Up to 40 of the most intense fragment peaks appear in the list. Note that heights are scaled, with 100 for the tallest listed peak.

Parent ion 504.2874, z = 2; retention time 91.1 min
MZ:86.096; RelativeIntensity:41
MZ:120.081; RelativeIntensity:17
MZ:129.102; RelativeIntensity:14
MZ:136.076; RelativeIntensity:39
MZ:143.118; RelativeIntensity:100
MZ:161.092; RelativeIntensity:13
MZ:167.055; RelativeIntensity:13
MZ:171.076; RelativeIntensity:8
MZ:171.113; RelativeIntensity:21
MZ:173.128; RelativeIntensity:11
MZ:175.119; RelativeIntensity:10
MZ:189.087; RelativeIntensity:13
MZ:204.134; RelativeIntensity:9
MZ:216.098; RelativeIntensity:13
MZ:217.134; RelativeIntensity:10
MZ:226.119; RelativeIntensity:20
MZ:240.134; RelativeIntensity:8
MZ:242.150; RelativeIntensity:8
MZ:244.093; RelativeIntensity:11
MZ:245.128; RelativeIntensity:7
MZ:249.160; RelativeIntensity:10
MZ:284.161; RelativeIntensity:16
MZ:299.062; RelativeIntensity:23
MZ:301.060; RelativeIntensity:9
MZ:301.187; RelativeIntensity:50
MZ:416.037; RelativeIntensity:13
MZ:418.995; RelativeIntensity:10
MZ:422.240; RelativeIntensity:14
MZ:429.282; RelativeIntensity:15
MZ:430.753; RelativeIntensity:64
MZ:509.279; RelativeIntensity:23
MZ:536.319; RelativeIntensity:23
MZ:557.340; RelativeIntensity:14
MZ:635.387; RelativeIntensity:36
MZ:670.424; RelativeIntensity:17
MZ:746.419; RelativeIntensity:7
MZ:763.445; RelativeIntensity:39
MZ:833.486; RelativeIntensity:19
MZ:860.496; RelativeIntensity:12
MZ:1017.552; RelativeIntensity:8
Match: FPQVTFIR
Confidence: 0.99
Modifications: none
Intensity explained: 35%
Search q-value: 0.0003
Observed mass: 1006.560 Da
Identified fragments:
86.096: immonium L/I
120.081: immonium F
175.119: y(1)
217.134: a(2)
245.128: b(2)
422.240: y(7)-NH3++
430.753: y(7)++
536.319: y(4)
635.387: y(5)
746.419: y(6)-NH3
763.445: y(6)
860.496: y(7)

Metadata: Conditions of this sample: organism: Saccharomyces cerevisiae. The digestion used trypsin. Peptides were fragmented with HCD.